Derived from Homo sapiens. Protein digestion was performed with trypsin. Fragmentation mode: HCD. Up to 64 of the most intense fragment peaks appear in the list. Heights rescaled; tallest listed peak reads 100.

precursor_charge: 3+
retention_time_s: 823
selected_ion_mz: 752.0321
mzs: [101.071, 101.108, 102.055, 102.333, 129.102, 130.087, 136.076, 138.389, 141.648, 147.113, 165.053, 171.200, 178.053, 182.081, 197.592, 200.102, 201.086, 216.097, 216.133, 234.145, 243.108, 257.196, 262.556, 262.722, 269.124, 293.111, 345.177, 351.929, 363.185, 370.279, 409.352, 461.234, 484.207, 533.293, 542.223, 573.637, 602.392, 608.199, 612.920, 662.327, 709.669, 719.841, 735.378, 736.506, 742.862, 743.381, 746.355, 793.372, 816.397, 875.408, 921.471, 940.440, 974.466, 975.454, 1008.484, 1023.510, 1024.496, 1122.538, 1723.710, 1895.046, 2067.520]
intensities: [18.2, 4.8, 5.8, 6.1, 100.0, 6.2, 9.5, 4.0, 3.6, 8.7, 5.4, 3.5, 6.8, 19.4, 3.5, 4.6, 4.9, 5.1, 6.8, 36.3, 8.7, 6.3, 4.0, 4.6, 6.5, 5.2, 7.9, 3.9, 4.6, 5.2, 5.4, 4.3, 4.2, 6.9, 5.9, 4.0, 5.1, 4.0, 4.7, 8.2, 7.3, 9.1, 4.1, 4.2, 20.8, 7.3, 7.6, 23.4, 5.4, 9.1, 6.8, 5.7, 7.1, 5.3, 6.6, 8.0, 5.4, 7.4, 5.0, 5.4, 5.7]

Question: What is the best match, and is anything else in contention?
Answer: KKIDESDGTSANSKMEGLESK (99%)

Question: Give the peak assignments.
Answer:
- 101.108: a1
- 102.055: imm(E)
- 129.102: b2²⁺
- 130.087: y1-NH3
- 147.113: y1
- 216.133: y2-H2O
- 234.145: y2
- 257.196: b2
- 345.177: y3-H2O
- 363.185: y3
- 370.279: b3
- 461.234: y8²⁺
- 533.293: y5
- 662.327: y6
- 719.841: y14²⁺
- 746.355: precursor-NH3³⁺
- 793.372: y7
- 816.397: b7
- 921.471: y8
- 974.466: b9
- 1008.484: y9
- 1122.538: y10

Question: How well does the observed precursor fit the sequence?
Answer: The computed m/z is 752.0338; the error is therefore -2.2 ppm.

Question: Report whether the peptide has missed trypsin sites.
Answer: 3 altogether: after K1, K2 and K14.